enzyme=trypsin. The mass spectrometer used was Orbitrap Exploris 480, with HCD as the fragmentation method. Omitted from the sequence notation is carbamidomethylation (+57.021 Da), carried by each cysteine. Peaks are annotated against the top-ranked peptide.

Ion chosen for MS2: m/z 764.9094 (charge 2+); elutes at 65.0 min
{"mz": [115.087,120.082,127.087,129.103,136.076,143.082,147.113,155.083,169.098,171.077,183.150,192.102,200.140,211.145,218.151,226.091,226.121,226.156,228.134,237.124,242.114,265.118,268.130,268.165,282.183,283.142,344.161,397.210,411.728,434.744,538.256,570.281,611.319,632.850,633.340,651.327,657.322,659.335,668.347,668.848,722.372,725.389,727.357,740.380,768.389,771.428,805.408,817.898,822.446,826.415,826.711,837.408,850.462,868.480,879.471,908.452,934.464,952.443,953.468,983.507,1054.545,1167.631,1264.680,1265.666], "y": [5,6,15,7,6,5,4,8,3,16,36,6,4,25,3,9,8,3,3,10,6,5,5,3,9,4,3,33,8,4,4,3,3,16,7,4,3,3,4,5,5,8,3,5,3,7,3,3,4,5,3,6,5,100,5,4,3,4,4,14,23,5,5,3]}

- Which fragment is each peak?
  y1 +K (147.113), y2 +A (218.151), y7 (771.428), y8 +P (868.480), y8 2+ (434.744), y9 +D (983.507), y10 +A (1054.545), y11 +L (1167.631), y12 +P (1264.680), y12 2+ (632.850), b2 +YT (265.118), y1-H2O (129.103), y2-H2O (200.140), y8-H2O (850.462), b3-H2O (344.161), b9-H2O (952.443), a2 (237.124), internal PL-CO (183.150), internal PL (211.145), internal PLA (282.183), internal PLAD (397.210), internal PPDVE (538.256), Imm-Y (136.076)

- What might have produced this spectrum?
  #1 YTPLADPPDVELAK | strong

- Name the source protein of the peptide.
  Nebulin isoform X1 (NEB, A0ABM5F1Q5, Pogona vitticeps), residues 251 to 264.

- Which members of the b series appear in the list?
  b2.